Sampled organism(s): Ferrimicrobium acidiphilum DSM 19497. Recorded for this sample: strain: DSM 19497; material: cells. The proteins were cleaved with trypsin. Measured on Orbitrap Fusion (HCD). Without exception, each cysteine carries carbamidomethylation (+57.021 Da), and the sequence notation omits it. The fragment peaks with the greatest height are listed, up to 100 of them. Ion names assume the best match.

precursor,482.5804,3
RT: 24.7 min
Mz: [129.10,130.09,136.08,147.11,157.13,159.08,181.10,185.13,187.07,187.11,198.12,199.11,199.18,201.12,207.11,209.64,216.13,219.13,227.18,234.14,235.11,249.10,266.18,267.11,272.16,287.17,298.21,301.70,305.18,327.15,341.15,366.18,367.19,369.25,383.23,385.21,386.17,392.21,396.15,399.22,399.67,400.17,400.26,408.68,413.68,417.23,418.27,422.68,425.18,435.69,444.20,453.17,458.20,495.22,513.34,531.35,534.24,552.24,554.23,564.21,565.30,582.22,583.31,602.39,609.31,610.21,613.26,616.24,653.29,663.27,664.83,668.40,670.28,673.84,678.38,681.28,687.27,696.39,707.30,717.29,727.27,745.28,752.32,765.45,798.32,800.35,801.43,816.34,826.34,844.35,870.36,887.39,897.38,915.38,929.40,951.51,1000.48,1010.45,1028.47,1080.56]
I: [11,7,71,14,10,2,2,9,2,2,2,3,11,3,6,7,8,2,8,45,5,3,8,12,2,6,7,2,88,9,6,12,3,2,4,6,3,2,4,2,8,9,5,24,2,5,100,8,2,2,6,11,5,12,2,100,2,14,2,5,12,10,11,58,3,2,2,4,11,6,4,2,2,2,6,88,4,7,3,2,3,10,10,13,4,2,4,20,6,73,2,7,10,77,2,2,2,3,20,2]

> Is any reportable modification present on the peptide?
No, nothing to report.

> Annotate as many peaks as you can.
147.11 y1 +K
234.14 y2 +S
305.18 y3 +A
418.27 y4 +I
209.64 y4^2
531.35 y5 +L
266.18 y5^2
602.39 y6 +A
301.70 y6^2
765.45 y7 +Y
383.23 y7^2
951.51 y9 +GE
1080.56 y10 +E
609.31 y11^2 +H
366.18 b3 +VEH
495.22 b4 +E
552.24 b5 +G
681.28 b6 +E
341.15 b6^2
844.35 b7 +Y
422.68 b7^2
915.38 b8 +A
458.20 b8^2
1028.47 b9 +L
129.10 y1-H2O
130.09 y1-NH3
216.13 y2-H2O
287.17 y3-H2O
400.26 y4-H2O
513.34 y5-H2O
664.83 y12-H2O^2
663.27 b6-H2O
826.34 b7-H2O
413.68 b7-H2O^2
897.38 b8-H2O
1010.45 b9-H2O
201.12 a2
653.29 a6
887.39 a8
1000.48 a9
157.13 int AL-CO
159.08 int AS
185.13 int AL
187.07 int EG
199.18 int LI-CO
207.11 int YA-CO
227.18 int LI
235.11 int YA
249.10 int EH-H2O
267.11 int EH
272.16 int IAS
298.21 int ALI
369.25 int ALIA
396.15 int EHE
453.17 int EHEG
136.08 immonium Y

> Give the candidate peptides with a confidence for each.
VEHEGEYALIASK (secure)

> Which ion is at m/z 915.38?
m/z 915.38: b8, the first 8 residues (VEHEGEYA), charge 1+.

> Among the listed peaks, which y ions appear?
y1, y2, y3, y4, y5, y6, y7, y9, y10 and y11.